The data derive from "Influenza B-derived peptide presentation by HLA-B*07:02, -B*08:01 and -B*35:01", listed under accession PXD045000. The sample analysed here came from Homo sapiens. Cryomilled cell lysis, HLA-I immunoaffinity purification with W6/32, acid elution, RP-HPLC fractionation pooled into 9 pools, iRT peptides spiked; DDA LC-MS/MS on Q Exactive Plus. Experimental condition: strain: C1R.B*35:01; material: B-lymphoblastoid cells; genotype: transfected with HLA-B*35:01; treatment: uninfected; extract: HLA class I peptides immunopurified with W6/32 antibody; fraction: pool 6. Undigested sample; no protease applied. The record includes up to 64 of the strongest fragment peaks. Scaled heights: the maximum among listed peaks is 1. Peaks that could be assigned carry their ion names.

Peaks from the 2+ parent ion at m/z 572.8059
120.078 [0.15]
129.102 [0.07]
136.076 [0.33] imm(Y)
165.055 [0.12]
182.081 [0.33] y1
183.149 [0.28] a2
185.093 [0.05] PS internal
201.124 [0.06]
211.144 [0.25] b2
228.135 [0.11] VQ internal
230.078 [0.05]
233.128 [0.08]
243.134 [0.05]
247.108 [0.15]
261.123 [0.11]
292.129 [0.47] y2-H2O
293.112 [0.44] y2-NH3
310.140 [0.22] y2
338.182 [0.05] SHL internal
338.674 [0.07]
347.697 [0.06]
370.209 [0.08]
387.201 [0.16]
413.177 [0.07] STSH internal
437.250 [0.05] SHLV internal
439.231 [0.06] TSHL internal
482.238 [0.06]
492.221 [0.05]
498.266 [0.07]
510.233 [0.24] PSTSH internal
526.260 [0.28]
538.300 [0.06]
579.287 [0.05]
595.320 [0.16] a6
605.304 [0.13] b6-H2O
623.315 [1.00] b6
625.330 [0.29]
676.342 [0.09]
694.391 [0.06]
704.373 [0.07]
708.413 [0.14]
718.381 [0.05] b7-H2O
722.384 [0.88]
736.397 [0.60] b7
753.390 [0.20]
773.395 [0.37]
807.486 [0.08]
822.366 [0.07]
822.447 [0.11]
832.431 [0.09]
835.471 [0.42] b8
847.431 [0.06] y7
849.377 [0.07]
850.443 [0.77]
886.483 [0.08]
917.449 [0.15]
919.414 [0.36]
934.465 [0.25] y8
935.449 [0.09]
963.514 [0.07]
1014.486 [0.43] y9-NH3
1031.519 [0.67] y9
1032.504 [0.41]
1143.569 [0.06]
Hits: {"LPSTSHLVQY": "near certain"}
PTMs: none
Theoretical neutral mass: 1143.5924 Da
Error: +4.2 ppm
Bonds covered: 7 of 9
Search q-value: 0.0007
Measured neutral mass: 1143.597 Da